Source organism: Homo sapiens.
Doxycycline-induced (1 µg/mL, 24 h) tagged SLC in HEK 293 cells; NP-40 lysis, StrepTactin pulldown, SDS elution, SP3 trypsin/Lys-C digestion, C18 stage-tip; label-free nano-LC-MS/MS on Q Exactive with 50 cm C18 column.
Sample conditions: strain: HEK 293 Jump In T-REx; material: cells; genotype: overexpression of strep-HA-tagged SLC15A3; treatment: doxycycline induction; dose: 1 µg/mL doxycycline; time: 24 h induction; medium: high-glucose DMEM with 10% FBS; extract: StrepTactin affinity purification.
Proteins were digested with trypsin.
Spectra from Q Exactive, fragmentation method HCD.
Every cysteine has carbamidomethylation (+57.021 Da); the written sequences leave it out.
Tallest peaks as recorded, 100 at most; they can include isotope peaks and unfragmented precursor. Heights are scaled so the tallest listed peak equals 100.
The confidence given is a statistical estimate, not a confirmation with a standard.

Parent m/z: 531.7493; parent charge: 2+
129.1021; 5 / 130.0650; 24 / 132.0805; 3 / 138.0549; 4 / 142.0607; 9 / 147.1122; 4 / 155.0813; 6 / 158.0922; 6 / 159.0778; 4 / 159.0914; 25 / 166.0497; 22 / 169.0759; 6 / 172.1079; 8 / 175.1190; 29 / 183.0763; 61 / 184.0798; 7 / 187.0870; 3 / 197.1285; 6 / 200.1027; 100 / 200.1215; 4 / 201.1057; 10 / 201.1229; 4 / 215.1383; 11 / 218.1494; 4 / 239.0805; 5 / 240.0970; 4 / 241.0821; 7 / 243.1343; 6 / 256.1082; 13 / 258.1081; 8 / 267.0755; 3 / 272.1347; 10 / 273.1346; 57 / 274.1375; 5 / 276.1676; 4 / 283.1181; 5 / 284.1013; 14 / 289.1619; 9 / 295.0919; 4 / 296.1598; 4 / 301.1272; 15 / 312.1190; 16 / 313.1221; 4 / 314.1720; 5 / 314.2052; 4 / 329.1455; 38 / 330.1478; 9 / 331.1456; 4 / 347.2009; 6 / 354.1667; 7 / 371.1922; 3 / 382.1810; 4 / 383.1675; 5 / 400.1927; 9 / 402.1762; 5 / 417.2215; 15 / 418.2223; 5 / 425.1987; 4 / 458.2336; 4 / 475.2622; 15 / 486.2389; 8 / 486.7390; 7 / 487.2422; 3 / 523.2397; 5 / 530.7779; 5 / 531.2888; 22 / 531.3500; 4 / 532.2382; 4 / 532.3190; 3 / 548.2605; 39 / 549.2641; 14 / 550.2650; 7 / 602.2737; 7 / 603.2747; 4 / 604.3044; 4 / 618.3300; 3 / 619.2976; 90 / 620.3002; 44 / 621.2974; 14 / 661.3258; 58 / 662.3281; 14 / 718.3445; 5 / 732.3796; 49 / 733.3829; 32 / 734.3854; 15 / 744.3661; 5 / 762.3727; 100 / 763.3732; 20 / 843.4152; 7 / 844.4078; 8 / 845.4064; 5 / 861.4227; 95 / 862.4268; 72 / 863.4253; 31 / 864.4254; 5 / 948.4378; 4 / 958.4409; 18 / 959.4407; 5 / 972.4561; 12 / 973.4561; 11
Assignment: NWTGEQATR [0.99]
Elemental formula: C44H67N15O16
Calculated mass: 1061.4890 Da
Precursor mass error: -4.7 ppm
Share of listed intensity explained: 28%
Backbone bonds with an ion: 7 of 8
Order not shown by the fragments: N1-W2
Assignments: 158.0922 is y1-NH3+, 159.0914 is immonium W, 175.1190 is y1+, 273.1346 is a2+, 274.1375 is a2+ isotope, 276.1676 is y2+, 283.1181 is b2-H2O+, 284.1013 is b2-NH3+, 301.1272 is b2+, 329.1455 is EQA internal, 330.1478 is EQA internal isotope, 347.2009 is y3+, 402.1762 is b3+, 458.2336 is y4-NH3+, 475.2622 is y4+, 523.2397 is precursor-NH3++, 604.3044 is y5+, 661.3258 is y6+, 662.3281 is y6+ isotope, 744.3661 is y7-H2O+, 762.3727 is y7+, 763.3732 is y7+ isotope